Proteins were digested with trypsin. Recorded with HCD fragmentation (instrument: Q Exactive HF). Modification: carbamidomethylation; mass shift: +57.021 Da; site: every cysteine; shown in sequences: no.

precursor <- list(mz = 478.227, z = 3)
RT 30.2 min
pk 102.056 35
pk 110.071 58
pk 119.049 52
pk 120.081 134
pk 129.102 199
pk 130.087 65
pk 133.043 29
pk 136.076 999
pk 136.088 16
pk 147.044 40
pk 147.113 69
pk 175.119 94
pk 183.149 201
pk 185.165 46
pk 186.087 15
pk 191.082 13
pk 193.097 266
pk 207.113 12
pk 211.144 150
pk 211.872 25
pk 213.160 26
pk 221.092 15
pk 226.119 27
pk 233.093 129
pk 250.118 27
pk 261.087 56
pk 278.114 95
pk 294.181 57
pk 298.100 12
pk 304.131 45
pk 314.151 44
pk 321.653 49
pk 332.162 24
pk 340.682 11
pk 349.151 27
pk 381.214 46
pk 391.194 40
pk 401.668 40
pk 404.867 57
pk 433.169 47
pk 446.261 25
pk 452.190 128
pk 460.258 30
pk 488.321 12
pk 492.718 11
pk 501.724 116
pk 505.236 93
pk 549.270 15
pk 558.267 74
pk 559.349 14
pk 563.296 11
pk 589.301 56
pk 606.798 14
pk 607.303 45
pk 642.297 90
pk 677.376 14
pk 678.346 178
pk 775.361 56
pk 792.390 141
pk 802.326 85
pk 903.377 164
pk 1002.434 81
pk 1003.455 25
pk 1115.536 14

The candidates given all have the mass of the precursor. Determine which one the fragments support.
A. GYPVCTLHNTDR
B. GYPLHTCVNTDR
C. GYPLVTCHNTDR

The answer is GYPLVTCHNTDR, option C. In terms of matched b and y ions, the counts are 9 for A, 9 for B and 15 for C.

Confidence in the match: very high
Annotated peaks: [(175.119, "y1"), (391.194, "y3"), (505.236, "y4"), (642.297, "y5"), (321.653, "y5++"), (802.326, "y6"), (401.668, "y6++"), (903.377, "y7"), (452.190, "y7++"), (1002.434, "y8"), (501.724, "y8++"), (1115.536, "y9"), (558.267, "y9++"), (606.798, "y10++"), (404.867, "y10+++"), (221.092, "b2"), (492.718, "y8-H2O++"), (549.270, "y9-H2O++"), (193.097, "a2"), (183.149, "internal-PL-CO"), (185.165, "internal-LV-CO"), (211.144, "internal-PL"), (213.160, "internal-LV"), (110.071, "immonium H"), (133.043, "immonium C(cam)"), (136.076, "immonium Y")]